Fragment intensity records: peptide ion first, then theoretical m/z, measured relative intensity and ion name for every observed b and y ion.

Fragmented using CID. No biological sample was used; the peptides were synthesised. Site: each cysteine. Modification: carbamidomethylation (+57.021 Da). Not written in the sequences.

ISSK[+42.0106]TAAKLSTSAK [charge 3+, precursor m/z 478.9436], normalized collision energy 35
201.12=60 <b2>; 367.72=10 <y7^2>; 403.24=10 <y8^2>; 406.23=70 <y4>; 415.24=50 <b8^2>
438.76=10 <y9^2>; 458.26=20 <b4>; 489.28=30 <y10^2>; 493.26=20 <y5>; 574.34=20 <y11^2>
606.35=30 <y6>; 609.34=40 <b12^2>; 617.85=980 <y12^2>; 644.86=20 <b13^2>; 661.37=1000 <y13^2>

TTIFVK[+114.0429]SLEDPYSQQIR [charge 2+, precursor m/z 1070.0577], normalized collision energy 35
416.26=40 <y3>; 463.26=20 <b4>; 544.32=90 <y4>; 562.32=40 <b5>; 631.35=100 <y5>
789.40=60 <y12^2>; 794.42=30 <y6>; 804.46=110 <b6>; 838.93=50 <y13^2>; 891.49=1000 <b7>
912.47=150 <y14^2>; 969.01=30 <y15^2>; 1004.58=110 <b8>; 1006.50=500 <y8>; 1019.53=10 <y16^2>
1133.62=140 <b9>; 1135.54=270 <y9>; 1248.62=490 <y10>; 1335.65=380 <y11>; 1508.76=60 <b12>
1577.79=150 <y12>; 1595.80=20 <b13>; 1676.86=20 <y13>; 1723.85=20 <b14>; 1851.91=10 <b15>
1965.00=30 <b16>

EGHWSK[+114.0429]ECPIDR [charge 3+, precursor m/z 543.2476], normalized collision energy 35
175.12=50 <y1>; 250.65=100 <y4^2>; 290.15=60 <y2>; 324.13=30 <b3>; 330.66=100 <y5^2>
395.18=20 <y6^2>; 403.23=60 <y3>; 420.19=30 <b6^2>; 484.71=170 <b7^2>; 500.28=1000 <y4>
510.21=80 <b4>; 516.25=80 <y7^2>; 559.77=80 <y8^2>; 564.73=190 <b8^2>; 597.24=50 <b5>
613.26=10 <b9^2>; 652.81=130 <y9^2>; 660.31=280 <y5>; 669.80=20 <b10^2>; 721.34=10 <y10^2>
727.31=50 <b11^2>; 749.85=10 <y11^2>; 789.36=80 <y6>; 839.38=20 <b6>; 968.42=10 <b7>

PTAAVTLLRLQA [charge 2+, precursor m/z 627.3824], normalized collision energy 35
199.11=20 <b2>; 218.11=30 <y2>; 270.14=80 <b3>; 331.20=70 <y3>; 341.18=190 <b4>
357.24=20 <y6^2>; 440.25=230 <b5>; 457.30=30 <y8^2>; 462.29=110 <b9^2>; 487.30=350 <y4>
492.81=20 <y9^2>; 518.83=60 <b10^2>; 528.33=50 <y10^2>; 541.30=160 <b6>; 578.86=80 <y11^2>
582.86=1000 <b11^2>; 600.38=450 <y5>; 654.38=120 <b7>; 713.47=180 <y6>; 767.47=140 <b8>
814.51=620 <y7>; 913.58=270 <y8>; 923.57=300 <b9>; 984.62=120 <y9>; 1036.65=210 <b10>
1055.66=160 <y10>; 1156.70=40 <y11>

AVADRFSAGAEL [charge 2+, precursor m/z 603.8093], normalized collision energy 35
242.15=20 <b3>; 261.14=90 <y2>; 332.18=20 <y3>; 357.18=30 <b4>; 389.20=60 <y4>
409.71=20 <b8^2>; 425.72=30 <y8^2>; 438.22=30 <b9^2>; 460.24=150 <y5>; 473.74=110 <b10^2>
513.28=70 <b5>; 518.76=240 <y10^2>; 538.26=1000 <b11^2>; 547.27=260 <y6>; 568.29=40 <y11^2>
660.35=110 <b6>; 694.34=80 <y7>; 747.38=180 <b7>; 818.42=280 <b8>; 850.44=20 <y8>
875.44=110 <b9>; 946.47=500 <b10>; 965.47=30 <y9>; 1036.51=140 <y10>; 1075.52=90 <b11>

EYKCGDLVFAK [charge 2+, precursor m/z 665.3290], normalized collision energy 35
218.15=50 <y2>; 293.11=20 <b2>; 365.22=140 <y3>; 421.21=10 <b3>; 433.69=10 <b7^2>
455.23=20 <y8^2>; 464.29=70 <y4>; 519.28=560 <y9^2>; 556.76=30 <b9^2>; 577.37=310 <y5>
581.24=70 <b4>; 592.28=210 <b10^2>; 600.81=1000 <y10^2>; 638.26=30 <b5>; 692.40=40 <y6>
749.42=310 <y7>; 753.29=140 <b6>; 866.37=20 <b7>; 909.45=680 <y8>; 965.44=50 <b8>
1037.54=100 <y9>; 1112.51=50 <b9>; 1183.55=150 <b10>; 1200.61=30 <y10>

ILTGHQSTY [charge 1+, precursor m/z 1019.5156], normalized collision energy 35
498.22=40 <y4>; 522.30=350 <b5>; 635.28=190 <y5>; 650.36=1000 <b6>; 692.30=170 <y6>
737.39=400 <b7>; 793.35=500 <y7>; 838.44=670 <b8>; 906.43=80 <y8>

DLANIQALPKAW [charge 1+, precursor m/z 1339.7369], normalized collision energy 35
404.23=20 <y3>; 414.20=20 <b4>; 501.28=500 <y4>; 527.28=90 <b5>; 614.37=150 <y5>
655.34=40 <b6>; 685.40=100 <y6>; 726.38=240 <b7>; 813.46=50 <y7>; 839.46=430 <b8>
926.55=50 <y8>; 936.51=20 <b9>; 1040.59=70 <y9>; 1064.61=20 <b10>; 1111.63=70 <y10>
1135.65=1000 <b11>; 1224.71=310 <y11>

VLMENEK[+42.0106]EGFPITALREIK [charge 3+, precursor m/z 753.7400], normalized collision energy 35
260.20=20 <y2>; 344.20=10 <b3>; 473.24=20 <b4>; 520.83=70 <y9^2>; 587.29=10 <b5>
594.36=20 <y10^2>; 622.87=130 <y11^2>; 658.81=10 <b11^2>; 687.39=110 <y12^2>; 715.36=30 <b12^2>
716.33=20 <b6>; 729.46=30 <y6>; 772.45=170 <y13^2>; 830.51=10 <y7>; 836.97=90 <y14^2>
886.43=30 <b7>; 893.99=320 <y15^2>; 943.59=10 <y8>; 958.51=190 <y16^2>; 1000.51=50 <b17^2>
1015.48=40 <b8>; 1024.03=1000 <y17^2>; 1040.65=20 <y9>; 1057.05=40 <b18^2>; 1072.50=10 <b9>
1080.57=60 <y18^2>; 1219.57=20 <b10>

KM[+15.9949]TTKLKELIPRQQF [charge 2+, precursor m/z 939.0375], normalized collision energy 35
578.30=30 <y4>; 606.33=20 <b5>; 675.36=1000 <y5>; 719.41=60 <b6>; 728.44=10 <b12^2>
750.95=30 <y12^2>; 788.44=210 <y6>; 792.47=60 <b13^2>; 801.47=60 <y13^2>; 847.51=100 <b7>
856.50=140 <b14^2>; 874.99=330 <y14^2>; 901.53=250 <y7>; 976.55=50 <b8>; 1030.57=280 <y8>
1089.63=70 <b9>; 1158.66=300 <y9>; 1202.72=370 <b10>; 1271.75=200 <y10>; 1399.84=50 <y11>
1455.87=10 <b12>; 1500.89=20 <y12>; 1601.94=30 <y13>

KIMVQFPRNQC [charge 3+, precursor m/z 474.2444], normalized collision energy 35
179.05=110 <y1>; 300.68=170 <b5^2>; 307.11=10 <y2>; 337.66=300 <y5^2>; 373.23=30 <b3>
374.21=380 <b6^2>; 411.19=90 <y6^2>; 421.15=220 <y3>; 422.74=20 <b7^2>; 500.79=40 <b8^2>
524.75=10 <y8^2>; 557.81=100 <b9^2>; 577.25=20 <y4>; 590.27=20 <y9^2>; 600.35=490 <b5>
621.84=1000 <b10^2>; 646.82=30 <y10^2>; 674.30=500 <y5>; 747.42=220 <b6>; 821.37=60 <y6>

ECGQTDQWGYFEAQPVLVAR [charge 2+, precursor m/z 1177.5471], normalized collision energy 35
345.22=50 <y3>; 458.31=100 <y4>; 557.38=10 <y5>; 654.43=1000 <y6>; 691.24=30 <b6>
782.49=330 <y7>; 819.29=50 <b7>; 853.53=310 <y8>; 982.57=350 <y9>; 1004.50=10 <y17^2>
1005.37=140 <b8>; 1033.01=80 <y18^2>; 1062.39=50 <b9>; 1113.03=20 <y19^2>; 1129.64=490 <y10>
1225.46=90 <b10>; 1292.70=140 <y11>; 1349.72=640 <y12>; 1372.53=80 <b11>; 1501.57=70 <b12>
1535.80=240 <y13>; 1572.61=100 <b13>; 1663.86=80 <y14>; 1700.66=270 <b14>; 1778.89=60 <y15>
1879.93=60 <y16>; 1896.79=40 <b16>

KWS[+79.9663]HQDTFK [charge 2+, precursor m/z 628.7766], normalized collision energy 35
294.18=130 <y2>; 315.18=340 <b2>; 319.66=10 <y5^2>; 374.15=20 <b5^2>; 388.19=90 <y6^2>
395.23=440 <y3>; 431.67=40 <b6^2>; 471.69=70 <y7^2>; 482.18=160 <b3>; 510.26=140 <y4>
555.72=180 <b8^2>; 619.24=1000 <b4>; 638.31=70 <y5>; 747.30=70 <b5>; 775.37=610 <y6>
862.32=270 <b6>; 942.37=110 <y7>; 963.37=30 <b7>; 1110.44=70 <b8>; 1128.45=110 <y8>